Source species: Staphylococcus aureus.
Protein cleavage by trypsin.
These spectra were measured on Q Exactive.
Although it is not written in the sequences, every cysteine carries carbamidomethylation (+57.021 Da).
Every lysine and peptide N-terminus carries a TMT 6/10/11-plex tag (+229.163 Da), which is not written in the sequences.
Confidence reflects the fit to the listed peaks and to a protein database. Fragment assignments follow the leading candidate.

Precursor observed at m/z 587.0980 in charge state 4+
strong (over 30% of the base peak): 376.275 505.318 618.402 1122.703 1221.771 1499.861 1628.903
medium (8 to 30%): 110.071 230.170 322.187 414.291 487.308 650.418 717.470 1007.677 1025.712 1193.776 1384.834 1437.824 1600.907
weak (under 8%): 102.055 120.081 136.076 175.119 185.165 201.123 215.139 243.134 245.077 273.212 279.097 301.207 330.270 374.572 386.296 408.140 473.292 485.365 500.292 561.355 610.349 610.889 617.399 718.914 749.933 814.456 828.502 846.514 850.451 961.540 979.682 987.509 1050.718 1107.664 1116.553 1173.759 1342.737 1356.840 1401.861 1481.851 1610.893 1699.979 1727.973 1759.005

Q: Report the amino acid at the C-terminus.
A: Residue: lysine (K).

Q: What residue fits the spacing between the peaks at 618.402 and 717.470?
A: Spacing 99.068 -> valine (V), residue mass 99.068.

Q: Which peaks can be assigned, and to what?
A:
mz,ion
376.28,y1 +K
505.32,y2 +E
618.40,y3 +L
717.47,y4 +V
846.51,y5 +E
961.54,y6 +D
301.21,b1 +A
414.29,b2 +I
650.42,b4 +VH
1007.68,b5 +K
1122.70,b6 +D
1221.77,b7 +V
1384.83,b8 +Y
1499.86,b9 +D
1628.90,b10 +E
1727.97,b11 +V
487.31,y2-H2O
828.50,y5-H2O
1481.85,b9-H2O
1610.89,b10-H2O
273.21,a1
386.30,a2
485.37,a3
979.68,a5
1193.78,a7
1356.84,a8
1600.91,a10
1699.98,a11
215.14,int(LE-CO)
243.13,int(LE)
245.08,int(DE)
279.10,int(YD)
408.14,int(YDE)
473.29,int(KD)
610.35,int(HKD)
102.06,immonium E
110.07,immonium H
136.08,immonium Y
230.17,cleaved tag

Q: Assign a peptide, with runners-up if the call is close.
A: AIVHKDVYDEVLEK
Confidence: secure

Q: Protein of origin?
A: 1-pyrroline-5-carboxylate dehydrogenase (rocA, P63939), residues 326 to 339.

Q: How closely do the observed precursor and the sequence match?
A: Theoretical m/z = 587.0975, thus error = +0.8 ppm.

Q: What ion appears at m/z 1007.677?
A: m/z 1007.677 is assigned as b5, that is, the first 5 residues (AIVHK), charge 1+.

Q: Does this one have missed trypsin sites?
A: Missed cleavage count: 1; located after K5.